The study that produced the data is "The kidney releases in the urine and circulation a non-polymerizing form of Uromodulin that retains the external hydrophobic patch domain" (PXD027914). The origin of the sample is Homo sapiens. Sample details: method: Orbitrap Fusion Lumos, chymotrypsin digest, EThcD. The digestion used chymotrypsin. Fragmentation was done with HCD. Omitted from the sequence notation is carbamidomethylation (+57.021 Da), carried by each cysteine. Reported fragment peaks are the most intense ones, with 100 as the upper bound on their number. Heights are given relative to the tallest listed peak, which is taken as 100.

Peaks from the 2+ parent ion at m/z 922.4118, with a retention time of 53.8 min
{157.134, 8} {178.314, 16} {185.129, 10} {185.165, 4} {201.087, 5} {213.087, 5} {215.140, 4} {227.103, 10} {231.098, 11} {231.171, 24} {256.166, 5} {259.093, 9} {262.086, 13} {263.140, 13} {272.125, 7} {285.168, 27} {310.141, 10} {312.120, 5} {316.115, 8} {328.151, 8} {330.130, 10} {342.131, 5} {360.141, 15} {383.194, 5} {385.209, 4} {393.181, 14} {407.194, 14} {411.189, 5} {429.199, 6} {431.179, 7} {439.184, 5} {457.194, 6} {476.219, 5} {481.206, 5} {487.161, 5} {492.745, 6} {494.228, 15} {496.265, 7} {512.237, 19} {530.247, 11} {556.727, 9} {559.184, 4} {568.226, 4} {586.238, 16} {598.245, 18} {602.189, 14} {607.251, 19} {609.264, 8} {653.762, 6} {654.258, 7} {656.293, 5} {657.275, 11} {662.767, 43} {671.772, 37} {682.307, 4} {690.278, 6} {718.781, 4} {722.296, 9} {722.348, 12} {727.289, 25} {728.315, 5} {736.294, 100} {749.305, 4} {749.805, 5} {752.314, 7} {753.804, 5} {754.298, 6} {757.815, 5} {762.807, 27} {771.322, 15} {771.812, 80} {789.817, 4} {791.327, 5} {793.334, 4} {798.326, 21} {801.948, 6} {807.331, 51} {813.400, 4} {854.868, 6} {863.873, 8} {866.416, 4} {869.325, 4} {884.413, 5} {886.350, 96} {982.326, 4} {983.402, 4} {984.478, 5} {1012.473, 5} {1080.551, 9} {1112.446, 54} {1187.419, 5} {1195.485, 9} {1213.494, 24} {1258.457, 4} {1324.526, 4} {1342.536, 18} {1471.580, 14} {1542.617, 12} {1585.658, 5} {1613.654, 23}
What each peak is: y2 (231.17); b2 (285.17); b4 (496.27); b5 (656.29); b6 (771.32); b7 (886.35); b8 (983.40); b9 (1112.45); b9++ (556.73); b10 (1213.49); b10++ (607.25); b11 (1342.54); b11++ (671.77); b12 (1471.58); b12++ (736.29); b13 (1542.62); b13++ (771.81); b14 (1613.65); b14++ (807.33); b15++ (863.87); b6-NH3 (754.30); b7-NH3 (869.33); b10-H2O (1195.49); b10-H2O++ (598.25); b11-H2O (1324.53); b11-H2O++ (662.77); b12-H2O++ (727.29); b13-H2O++ (762.81); b14-H2O++ (798.33); b15-H2O++ (854.87); a14 (1585.66); internal-AL-CO (157.13); internal-AL (185.13); internal-EA (201.09); internal-DP (213.09); internal-PE (227.10); internal-ET (231.10); internal-AAL (256.17); internal-EE (259.09); internal-EAA (272.13); internal-PET-H2O (310.14); internal-EEA-H2O (312.12); internal-PET (328.15); internal-EEA (330.13); internal-DPE (342.13); internal-ETE (360.14); internal-EAAL (385.21); internal-TEEA (431.18); internal-PETE (457.19); internal-PNCD (487.16); internal-PETEE (586.24); internal-PNCDD (602.19); internal-PETEEA (657.28)
Potential peptides: {"RQPNCDDPETEEAALV": 0.99}
Chemical formula: C74H118N22O31S | Theoretical neutral mass: 1842.8054 Da | Intensity explained: 75% | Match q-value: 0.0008 | Source protein: Alpha-2-HS-glycoprotein (AHSG, P02765) | Location: 28-43 | Neutral mass: 1842.809 Da | Residues whose order the peaks leave open: R1-Q2, P3-N4